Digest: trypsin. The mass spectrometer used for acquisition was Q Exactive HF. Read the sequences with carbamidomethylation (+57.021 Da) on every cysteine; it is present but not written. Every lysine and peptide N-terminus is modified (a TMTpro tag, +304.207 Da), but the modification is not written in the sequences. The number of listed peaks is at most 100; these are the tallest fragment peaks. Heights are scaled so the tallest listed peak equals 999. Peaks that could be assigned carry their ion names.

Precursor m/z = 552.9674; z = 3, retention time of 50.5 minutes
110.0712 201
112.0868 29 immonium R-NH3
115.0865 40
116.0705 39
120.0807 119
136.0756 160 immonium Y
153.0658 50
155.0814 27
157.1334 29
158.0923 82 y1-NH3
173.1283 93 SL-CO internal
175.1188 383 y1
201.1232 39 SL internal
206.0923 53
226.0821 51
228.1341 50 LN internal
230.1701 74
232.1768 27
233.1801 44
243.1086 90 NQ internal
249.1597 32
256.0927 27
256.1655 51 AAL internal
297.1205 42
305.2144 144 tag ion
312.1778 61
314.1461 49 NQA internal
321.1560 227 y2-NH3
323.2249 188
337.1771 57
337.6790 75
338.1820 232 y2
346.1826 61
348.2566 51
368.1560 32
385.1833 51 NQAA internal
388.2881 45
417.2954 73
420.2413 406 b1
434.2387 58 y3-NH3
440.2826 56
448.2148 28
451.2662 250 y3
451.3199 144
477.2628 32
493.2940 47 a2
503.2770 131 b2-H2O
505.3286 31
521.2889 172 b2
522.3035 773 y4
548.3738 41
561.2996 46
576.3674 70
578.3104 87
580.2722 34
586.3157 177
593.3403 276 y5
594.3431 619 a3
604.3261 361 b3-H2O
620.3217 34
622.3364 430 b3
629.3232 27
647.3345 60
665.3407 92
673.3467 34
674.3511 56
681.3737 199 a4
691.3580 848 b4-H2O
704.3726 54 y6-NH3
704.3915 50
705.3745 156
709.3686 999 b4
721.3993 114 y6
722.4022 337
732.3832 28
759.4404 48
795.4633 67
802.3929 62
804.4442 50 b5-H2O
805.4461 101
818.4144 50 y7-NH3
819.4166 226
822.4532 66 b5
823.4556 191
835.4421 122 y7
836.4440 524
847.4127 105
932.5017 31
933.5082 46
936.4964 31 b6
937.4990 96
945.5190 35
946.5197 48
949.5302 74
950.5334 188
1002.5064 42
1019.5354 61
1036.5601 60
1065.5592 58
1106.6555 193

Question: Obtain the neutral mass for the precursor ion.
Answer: 1655.880 Da, i.e. (m/z − 1.00728) × 3.

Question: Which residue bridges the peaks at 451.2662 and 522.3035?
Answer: With a residue mass of 71.0371, alanine (A) matches the gap of 71.0373.

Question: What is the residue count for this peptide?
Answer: Its length is 12 residues.

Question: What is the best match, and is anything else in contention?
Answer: DTTSLNQAALYR
Posterior probability: 99%
Other candidates: none close

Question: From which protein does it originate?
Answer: Peroxisomal multifunctional enzyme type 2 (Hsd17b4, P97852), residues 494 to 505.